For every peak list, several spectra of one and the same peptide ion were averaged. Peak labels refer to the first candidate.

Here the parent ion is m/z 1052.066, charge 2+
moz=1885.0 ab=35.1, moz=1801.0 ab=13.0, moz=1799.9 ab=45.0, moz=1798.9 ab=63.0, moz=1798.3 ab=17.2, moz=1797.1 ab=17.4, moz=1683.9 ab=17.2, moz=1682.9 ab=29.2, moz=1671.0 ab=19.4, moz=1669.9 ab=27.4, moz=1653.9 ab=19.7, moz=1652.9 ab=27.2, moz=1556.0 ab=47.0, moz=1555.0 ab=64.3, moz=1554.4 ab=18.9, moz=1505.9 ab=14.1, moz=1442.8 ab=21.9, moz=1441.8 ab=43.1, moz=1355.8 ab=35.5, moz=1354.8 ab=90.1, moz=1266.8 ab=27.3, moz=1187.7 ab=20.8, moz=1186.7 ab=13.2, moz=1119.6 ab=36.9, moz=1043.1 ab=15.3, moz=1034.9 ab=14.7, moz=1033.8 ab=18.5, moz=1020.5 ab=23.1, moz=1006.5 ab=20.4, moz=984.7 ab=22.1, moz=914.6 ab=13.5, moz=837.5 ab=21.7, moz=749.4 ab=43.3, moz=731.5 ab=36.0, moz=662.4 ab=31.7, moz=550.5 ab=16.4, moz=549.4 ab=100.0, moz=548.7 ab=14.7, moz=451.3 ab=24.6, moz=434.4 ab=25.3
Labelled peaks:
- 451.3: y1
- 837.5: y5
- 984.7: y6
- 1354.8: y9
- 1441.8: y10
- 1555.0: y11
- 1669.9: y12
- 549.4: b2
- 662.4: b3
- 749.4: b4
- 1006.5: b6
- 1119.6: b7
- 1266.8: b8
- 1652.9: b12
- 731.5: b4-18
- 1505.9: b11-18
- 434.4: b1 or y1-17
- 1043.1: p-18^2
- 550.5: b2 13C
- 1355.8: y9 13C
- 1442.8: y10 13C
- 1556.0: y11 13C
- 1653.9: b12 13C
- 1671.0: y12 13C
Top candidate: [+304.2054]-EDISPC[+57.0215]IFGSIEK[+304.2054] (0.99)
Matched intensity: 69%; Order taken from the database: P5-C6, G9-E12

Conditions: Sample source (organism): Arabidopsis thaliana. MS/MS fragmentation: CID. Expect fragment mass errors of up to 0.5 m/z.